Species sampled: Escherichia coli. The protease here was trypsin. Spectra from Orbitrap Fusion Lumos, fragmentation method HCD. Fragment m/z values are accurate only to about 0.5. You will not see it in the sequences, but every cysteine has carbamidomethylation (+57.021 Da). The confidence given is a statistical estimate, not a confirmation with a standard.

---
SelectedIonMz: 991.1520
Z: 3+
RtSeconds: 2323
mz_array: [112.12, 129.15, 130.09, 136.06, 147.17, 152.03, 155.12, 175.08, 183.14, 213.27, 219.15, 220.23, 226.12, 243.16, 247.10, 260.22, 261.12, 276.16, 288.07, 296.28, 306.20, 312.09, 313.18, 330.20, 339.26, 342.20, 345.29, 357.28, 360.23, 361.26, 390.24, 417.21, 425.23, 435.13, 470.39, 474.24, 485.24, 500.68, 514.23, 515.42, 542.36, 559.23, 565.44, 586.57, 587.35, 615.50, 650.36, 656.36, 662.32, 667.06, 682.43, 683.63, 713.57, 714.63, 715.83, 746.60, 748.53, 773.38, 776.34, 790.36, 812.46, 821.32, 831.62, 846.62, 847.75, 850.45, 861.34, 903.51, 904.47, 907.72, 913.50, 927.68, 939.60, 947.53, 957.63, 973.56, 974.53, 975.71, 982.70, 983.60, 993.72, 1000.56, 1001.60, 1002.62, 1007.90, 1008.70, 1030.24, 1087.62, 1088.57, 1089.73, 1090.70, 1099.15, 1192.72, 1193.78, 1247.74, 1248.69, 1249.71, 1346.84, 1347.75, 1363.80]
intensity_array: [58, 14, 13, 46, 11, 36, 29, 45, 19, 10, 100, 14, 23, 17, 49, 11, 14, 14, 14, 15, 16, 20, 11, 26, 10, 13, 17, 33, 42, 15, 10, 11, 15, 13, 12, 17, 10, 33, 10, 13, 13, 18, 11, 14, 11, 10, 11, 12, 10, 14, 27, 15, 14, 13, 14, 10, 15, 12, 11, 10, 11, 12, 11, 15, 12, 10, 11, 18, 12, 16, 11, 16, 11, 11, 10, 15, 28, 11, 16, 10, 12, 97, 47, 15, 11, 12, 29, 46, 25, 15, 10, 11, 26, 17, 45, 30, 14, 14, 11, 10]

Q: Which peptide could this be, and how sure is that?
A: M(+15.99)VLETGEHPGALKDMVCSPGGTTIEAVR (very strong, 99%)

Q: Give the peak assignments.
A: 175.08: y1; 219.15: a2; 247.10: b2; 342.20: b3-18; 345.29: y3; 360.23: b3; 361.26: b3+i; 474.24: y4; 587.35: y5; 776.34: b7; 846.62: y8; 903.51: y9; 904.47: y9+i; 913.50: b8; 1000.56: y10; 1001.60: y10+i; 1030.24: y20^2; 1087.62: y11; 1088.57: y11+i; 1247.74: y12; 1248.69: y12+i; 1346.84: y13; 1347.75: y13+i

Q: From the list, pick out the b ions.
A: b2, b3, b7 and b8.